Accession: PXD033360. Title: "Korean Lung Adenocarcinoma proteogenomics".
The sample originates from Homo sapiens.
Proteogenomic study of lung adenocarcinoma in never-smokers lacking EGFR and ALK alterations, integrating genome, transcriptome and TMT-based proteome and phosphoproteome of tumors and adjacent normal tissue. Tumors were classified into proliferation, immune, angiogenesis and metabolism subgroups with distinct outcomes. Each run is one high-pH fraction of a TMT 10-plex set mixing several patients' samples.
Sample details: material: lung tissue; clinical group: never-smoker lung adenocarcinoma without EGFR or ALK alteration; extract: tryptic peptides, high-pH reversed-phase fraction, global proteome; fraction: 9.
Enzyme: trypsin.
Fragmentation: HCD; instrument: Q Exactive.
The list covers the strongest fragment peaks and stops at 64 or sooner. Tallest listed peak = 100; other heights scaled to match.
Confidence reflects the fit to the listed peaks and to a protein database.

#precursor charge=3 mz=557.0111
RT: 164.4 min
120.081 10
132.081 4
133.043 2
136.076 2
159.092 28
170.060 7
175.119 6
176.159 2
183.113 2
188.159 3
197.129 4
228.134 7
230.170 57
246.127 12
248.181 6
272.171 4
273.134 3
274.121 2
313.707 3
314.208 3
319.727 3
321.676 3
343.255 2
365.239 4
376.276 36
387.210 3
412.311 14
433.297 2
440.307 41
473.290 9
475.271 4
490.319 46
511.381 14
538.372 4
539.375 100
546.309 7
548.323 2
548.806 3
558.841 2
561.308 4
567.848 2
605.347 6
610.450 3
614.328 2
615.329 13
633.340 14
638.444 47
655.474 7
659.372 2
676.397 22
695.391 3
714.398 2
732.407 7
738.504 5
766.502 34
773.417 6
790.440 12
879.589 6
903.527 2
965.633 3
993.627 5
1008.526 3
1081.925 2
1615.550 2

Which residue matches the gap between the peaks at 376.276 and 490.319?
Peak-to-peak difference 114.043; matches asparagine (N), residue mass 114.043.

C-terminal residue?
K = lysine.

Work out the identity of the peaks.
159.092 (imm W) | 228.134 (int VQ) | 230.170 (intact tag) | 376.276 (y1) | 387.210 (y4-NH3++) | 412.311 (a2) | 440.307 (b2) | 473.290 (y2-NH3) | 490.319 (y2) | 511.381 (a3) | 539.375 (b3) | 610.450 (a4) | 638.444 (b4) | 659.372 (y3-NH3) | 676.397 (y3) | 738.504 (a5) | 766.502 (b5) | 773.417 (y4-NH3) | 790.440 (y4) | 879.589 (b6) | 903.527 (y5) | 965.633 (a7) | 993.627 (b7)

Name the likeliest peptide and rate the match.
[TMT6plex]-PLVVQLNWNK[TMT6plex] (prob. 99%)